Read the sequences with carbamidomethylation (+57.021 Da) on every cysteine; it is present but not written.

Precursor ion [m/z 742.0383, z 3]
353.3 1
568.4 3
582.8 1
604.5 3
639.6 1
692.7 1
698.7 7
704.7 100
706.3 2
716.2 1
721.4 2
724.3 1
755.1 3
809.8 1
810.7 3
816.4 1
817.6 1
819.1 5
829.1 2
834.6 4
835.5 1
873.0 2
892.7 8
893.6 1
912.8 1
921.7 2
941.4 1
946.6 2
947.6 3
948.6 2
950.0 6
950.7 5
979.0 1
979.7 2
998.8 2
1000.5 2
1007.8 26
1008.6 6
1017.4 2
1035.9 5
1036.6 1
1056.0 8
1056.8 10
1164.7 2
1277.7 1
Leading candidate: LPDDFQTAEFLLEHGQLDK(+8) 0.99
Formula: C94[13C]6H150N22[15N]2O33
Theoretical neutral mass: 2223.0939 Da
Bond coverage: 12 of 18
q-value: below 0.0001
Residues whose order the peaks leave open: T7-E9, E13-H14, G15-D18
Peaks accounted for:
  568.4 y5
  834.6 y7
  947.6 y8
  604.5 y10²⁺
  755.1 y13²⁺
  819.1 y14²⁺
  892.7 y15²⁺
  950.0 y16²⁺
  1007.8 y17²⁺
  1056.0 y18²⁺
  1017.4 b9
  1164.7 b10
  1277.7 b11
  1035.9 b18²⁺
  704.7 y12²⁺ or y18³⁺
  835.5 y7 isotope
  948.6 y8 isotope

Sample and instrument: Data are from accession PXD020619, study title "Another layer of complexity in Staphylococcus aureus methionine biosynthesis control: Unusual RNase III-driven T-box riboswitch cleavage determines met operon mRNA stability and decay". Material from Staphylococcus aureus subsp. aureus str. Newman was analysed. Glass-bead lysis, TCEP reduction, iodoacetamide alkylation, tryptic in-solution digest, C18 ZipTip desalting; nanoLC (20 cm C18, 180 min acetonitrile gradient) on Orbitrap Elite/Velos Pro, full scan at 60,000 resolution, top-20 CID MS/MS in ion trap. Digestion protease: trypsin. Fragmentation used: CID. Expect fragment mass errors of up to 0.5 m/z.